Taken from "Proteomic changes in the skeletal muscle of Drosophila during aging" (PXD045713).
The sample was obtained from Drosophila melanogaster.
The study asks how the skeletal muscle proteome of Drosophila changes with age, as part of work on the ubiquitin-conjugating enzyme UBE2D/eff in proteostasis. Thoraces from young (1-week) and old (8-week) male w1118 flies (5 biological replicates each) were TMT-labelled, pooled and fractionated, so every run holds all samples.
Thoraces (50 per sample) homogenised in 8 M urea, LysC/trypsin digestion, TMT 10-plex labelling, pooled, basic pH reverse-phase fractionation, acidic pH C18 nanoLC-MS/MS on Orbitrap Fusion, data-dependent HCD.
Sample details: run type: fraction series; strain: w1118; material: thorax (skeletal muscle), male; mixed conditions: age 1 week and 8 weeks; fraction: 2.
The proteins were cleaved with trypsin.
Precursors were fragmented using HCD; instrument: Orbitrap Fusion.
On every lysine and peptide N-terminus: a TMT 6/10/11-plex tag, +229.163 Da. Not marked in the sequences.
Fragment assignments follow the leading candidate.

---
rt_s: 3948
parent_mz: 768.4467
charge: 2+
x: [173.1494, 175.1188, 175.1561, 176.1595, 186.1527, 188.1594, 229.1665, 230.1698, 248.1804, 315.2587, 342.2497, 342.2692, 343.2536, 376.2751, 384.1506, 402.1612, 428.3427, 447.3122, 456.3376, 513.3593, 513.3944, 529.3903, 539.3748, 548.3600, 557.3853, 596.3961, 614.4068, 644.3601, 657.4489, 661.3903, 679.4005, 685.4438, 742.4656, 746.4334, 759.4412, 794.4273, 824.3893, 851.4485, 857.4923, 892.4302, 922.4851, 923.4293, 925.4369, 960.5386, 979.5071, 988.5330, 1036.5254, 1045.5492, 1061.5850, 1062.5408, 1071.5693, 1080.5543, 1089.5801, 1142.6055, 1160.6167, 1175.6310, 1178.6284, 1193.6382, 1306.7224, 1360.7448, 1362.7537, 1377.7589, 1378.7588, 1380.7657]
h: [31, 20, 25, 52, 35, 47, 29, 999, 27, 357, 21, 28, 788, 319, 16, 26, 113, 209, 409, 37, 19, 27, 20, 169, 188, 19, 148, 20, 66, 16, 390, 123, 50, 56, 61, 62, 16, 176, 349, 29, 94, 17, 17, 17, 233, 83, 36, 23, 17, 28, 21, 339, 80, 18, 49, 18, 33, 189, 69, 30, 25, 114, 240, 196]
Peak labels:
376.28  y1
447.31  y2
548.36  y3
679.40  y4
794.43  y5
851.45  y6
922.49  y7
979.51  y8
1080.55  y9
1193.64  y10
343.25  b1
456.34  b2
557.39  b3
614.41  b4
685.44  b5
742.47  b6
857.49  b7
988.53  b8
1089.58  b9
1160.62  b10
661.39  y4-H2O
1062.54  y9-H2O
1175.63  y10-H2O
539.37  b3-H2O
596.40  b4-H2O
1071.57  b9-H2O
1142.61  b10-H2O
315.26  a1
428.34  a2
529.39  a3
657.45  a5
960.54  a8
1061.59  a9
759.44  p-H2O++
230.17  intact tag
ID: LITGAGDMTAK
Confidence: almost certain, 99%
Chemical formula: C61[13C]8H120N14[15N]2O20S | Calculated mass: 1534.8795 Da | Mass error: -0.4 ppm | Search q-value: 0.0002 | Taxon: Drosophila melanogaster | Order not fixed by the main ion series: none